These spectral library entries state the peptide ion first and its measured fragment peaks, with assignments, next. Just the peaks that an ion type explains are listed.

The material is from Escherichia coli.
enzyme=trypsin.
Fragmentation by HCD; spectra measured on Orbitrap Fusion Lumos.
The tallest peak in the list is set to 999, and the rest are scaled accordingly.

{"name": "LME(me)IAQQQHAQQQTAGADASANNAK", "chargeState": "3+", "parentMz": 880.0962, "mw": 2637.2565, "data": [[217.138,226,"a2"],[245.133,171,"b2"],[332.195,102,"y3"],[388.192,420,"b3"],[446.237,111,"y4"],[572.314,107,"b5"],[604.307,197,"y6"],[673.822,253,"y14++"],[675.345,234,"y7"],[710.857,172,"b12++"],[774.887,379,"b13++"],[790.373,436,"y8"],[798.722,123,"y23+++"],[811.404,86,"b7-NH3"],[816.407,140,"b14-H2O++"],[825.410,244,"b14++"],[825.912,340,"b14++ isotope"],[841.901,142,"y17++"],[851.923,248,"b15-H2O++"],[860.929,438,"b15++"],[874.098,149,"p-H2O+++"],[874.425,548,"p-NH3+++"],[918.432,999,"y10"],[924.954,149,"b17++"],[989.470,485,"y11"],[1025.479,223,"y20-NH3++"],[1033.989,273,"y20++"],[1060.499,171,"y21-H2O++"],[1069.507,598,"y21++"],[1090.519,528,"y12"],[1117.531,122,"y22-NH3++"],[1126.048,213,"y22++"],[1126.552,325,"y22++ isotope"],[1197.576,131,"y23++"],[1292.646,277,"b11"],[1346.635,129,"y14"]]}
Assignment confidence: 90%

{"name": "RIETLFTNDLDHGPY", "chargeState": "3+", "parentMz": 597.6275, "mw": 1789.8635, "data": [[279.135,104,"y2"],[431.247,155,"b7++"],[473.216,92,"y4"],[500.285,216,"b4"],[516.227,155,"y9++"],[545.783,74,"b9++"],[585.374,94,"a5"],[588.244,227,"y5"],[589.762,95,"y10++"],[591.627,562,"p-H2O+++"],[591.960,777,"p-NH3+++"],[613.369,999,"b5"],[701.328,202,"y6"],[732.443,90,"a6"],[756.879,225,"b13++"],[757.380,227,"b13++ isotope"],[760.438,629,"b6"],[816.355,290,"y7"],[861.486,148,"b7"],[930.398,361,"y8"],[1014.421,90,"y9-NH3"],[1031.446,250,"y9"],[1090.555,82,"b9"]]}
Assignment confidence: 99%

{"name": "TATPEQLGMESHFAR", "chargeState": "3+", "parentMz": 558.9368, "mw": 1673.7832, "data": [[173.093,237,"b2"],[175.120,45,"y1"],[227.103,51,"int PE"],[274.141,146,"b3"],[355.163,82,"int PEQ"],[393.226,119,"y3"],[467.716,56,"y8++"],[467.893,343,"y12+++"],[501.576,403,"y13+++"],[524.258,43,"y9++"],[552.934,681,"p-H2O+++"],[579.775,59,"y10-NH3++"],[588.287,56,"y10++"],[617.318,63,"y5"],[643.804,41,"y11-H2O++"],[652.809,49,"y11++"],[701.335,999,"y12++"],[746.361,49,"y6"],[751.859,478,"y13++"],[934.422,176,"y8"],[1047.507,90,"y9"],[1175.565,42,"y10"]]}
Assignment confidence: 99%